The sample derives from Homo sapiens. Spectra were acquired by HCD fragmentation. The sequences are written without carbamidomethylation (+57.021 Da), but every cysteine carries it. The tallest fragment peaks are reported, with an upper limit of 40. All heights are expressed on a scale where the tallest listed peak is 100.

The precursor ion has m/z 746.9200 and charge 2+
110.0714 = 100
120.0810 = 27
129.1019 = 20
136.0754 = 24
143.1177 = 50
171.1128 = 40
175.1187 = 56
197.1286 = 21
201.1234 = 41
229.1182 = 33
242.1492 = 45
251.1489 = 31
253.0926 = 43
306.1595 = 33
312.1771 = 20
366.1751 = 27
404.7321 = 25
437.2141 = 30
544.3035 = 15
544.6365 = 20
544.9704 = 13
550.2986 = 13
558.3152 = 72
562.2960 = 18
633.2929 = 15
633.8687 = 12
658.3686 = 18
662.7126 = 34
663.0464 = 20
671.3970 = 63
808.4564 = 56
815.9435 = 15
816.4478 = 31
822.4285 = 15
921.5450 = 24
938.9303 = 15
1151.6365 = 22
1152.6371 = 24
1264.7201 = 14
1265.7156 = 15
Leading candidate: DILTEIHLFVHR
Assignment confidence: secure, 99%
Formula: C69H109N19O18; Calculated monoisotopic mass: 1491.8198 Da; Error: +3.8 ppm; Share of listed intensity explained: 53%; Bonds covered: 8 of 11; Protein match: Replication factor C subunit 5 (RFC5, P40937); Observed mass: 1491.825 Da; Order not shown by the fragments: D1-I2, T4-E5, F9-V10
Matched peaks:
y1 +R	175.1187
y2 +H	312.1771
y4 +FV	558.3152
y5 +L	671.3970
y6 +H	808.4564
y6^2+	404.7321
y7 +I	921.5450
y9 +TE	1151.6365
y10 +L	1264.7201
b2 +DI	229.1182
b7	822.4285
a2	201.1234
int. IH	251.1489
imm(H)	110.0714
imm(F)	120.0810
y9 M+1	1152.6371
y10 M+1	1265.7156